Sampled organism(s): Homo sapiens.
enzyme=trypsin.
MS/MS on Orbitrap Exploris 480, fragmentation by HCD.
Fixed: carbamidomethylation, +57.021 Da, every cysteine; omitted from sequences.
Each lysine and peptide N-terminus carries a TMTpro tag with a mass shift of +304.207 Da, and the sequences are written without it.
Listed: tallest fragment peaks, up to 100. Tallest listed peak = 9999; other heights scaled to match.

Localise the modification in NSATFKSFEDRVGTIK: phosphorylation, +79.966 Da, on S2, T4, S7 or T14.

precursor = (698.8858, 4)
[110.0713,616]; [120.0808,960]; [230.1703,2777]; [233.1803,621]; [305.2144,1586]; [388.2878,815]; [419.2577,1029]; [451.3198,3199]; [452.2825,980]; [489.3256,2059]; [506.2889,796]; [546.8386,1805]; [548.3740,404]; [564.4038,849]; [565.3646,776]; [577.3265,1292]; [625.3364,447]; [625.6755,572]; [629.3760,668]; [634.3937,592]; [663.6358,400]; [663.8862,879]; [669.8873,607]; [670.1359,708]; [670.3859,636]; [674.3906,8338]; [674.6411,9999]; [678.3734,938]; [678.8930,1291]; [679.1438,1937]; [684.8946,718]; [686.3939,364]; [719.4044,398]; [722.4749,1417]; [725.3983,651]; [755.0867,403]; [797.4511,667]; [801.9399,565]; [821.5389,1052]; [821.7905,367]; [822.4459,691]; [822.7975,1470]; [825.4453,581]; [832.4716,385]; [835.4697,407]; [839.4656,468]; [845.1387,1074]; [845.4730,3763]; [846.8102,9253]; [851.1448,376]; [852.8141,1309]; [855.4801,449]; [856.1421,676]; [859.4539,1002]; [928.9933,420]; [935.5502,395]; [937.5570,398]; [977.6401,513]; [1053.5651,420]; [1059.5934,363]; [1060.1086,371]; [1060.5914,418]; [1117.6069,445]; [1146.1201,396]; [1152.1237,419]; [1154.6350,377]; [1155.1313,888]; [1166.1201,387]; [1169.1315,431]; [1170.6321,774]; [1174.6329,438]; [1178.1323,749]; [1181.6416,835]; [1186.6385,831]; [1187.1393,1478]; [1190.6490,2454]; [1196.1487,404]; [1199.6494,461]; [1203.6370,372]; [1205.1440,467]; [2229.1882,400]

The observation of b6^2+ at 629.3760, b4 at 678.3734 and b5 at 825.4453 is consistent with S7 and inconsistent with T4. The ions b2 at 506.2889, b3 at 577.3265 and b4 at 678.3734 fit S7 and not S2. The signal assigned to y6^2+ at 489.3256, y7^2+ at 546.8386 and y4 at 722.4749 is compatible with S7 and not with T14. The site is S7, that is, NSATFKS[+79.9663]FEDRVGTIK.

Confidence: confident
Ion assignments:
- prec-98^4+ 13C, 674.6411
- prec-98^4+, 674.3906
- y1, 451.3198
- y6^2+, 489.3256
- y7^2+, 546.8386
- whole tag, 305.2144
- y4, 722.4749
- b3, 577.3265
- y5, 821.5389
- b1, 419.2577
- b10-98^2+, 859.4539
- imm(F), 120.0808
- b4, 678.3734
- b7-98^2+, 663.8862
- y2, 564.4038
- b2, 506.2889
- y9^2+, 684.8946
- b6^2+, 629.3760
- a5, 797.4511
- b5, 825.4453
- b9-98^2+, 801.9399
- y6, 977.6401
- y10-98^2+, 719.4044
- y11-98^2+, 935.5502